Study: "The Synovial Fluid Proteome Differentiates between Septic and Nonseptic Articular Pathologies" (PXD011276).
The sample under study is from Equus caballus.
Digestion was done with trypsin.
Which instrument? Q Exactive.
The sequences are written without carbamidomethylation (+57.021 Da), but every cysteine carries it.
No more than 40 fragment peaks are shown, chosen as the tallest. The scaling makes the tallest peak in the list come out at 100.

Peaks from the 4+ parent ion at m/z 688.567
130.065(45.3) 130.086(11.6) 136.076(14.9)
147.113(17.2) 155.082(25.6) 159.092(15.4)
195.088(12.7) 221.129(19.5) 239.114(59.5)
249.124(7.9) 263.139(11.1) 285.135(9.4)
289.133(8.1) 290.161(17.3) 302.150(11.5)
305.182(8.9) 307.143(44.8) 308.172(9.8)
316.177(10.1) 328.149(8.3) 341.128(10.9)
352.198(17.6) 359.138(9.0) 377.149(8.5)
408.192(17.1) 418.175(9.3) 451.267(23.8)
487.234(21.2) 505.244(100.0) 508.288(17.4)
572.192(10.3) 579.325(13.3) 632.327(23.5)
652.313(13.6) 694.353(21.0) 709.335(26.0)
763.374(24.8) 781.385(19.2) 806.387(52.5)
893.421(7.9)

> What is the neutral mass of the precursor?
Multiplying (m/z − 1.00728) by 4 gives a neutral mass of 2750.239 Da.

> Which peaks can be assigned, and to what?
y(1) +K (147.11), y(2) +C (307.14), y(3) +T (408.19), y(4) +P (505.24), y(5) +F (652.31), y(6) +G (709.34), y(7) +P (806.39), y(8) +S (893.42), b(2) +HT (239.11), b(3) +I (352.20), b(4) +V (451.27), b(5) +G (508.29), b(6) +A (579.33), b(7) +D (694.35), b(8) +S (781.39), y(1)-NH3 (130.09), y(2)-H2O (289.13), y(4)-H2O (487.23), b(8)-H2O (763.37), int(PG) (155.08), int(HF) (285.14), int(PGF) (302.15), int(PTC-H2O) (341.13), int(PTC) (359.14), imm(Y) (136.08), imm(W) (159.09)

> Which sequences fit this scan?
1) HTIVGADSVQCYHFGWSPGFPTCK (prob. 99%)

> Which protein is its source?
Complement factor H (CFH, F7E3H8), residues 609 to 632.

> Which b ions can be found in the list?
b2, b3, b4, b5, b6, b7 and b8.

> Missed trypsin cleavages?
None.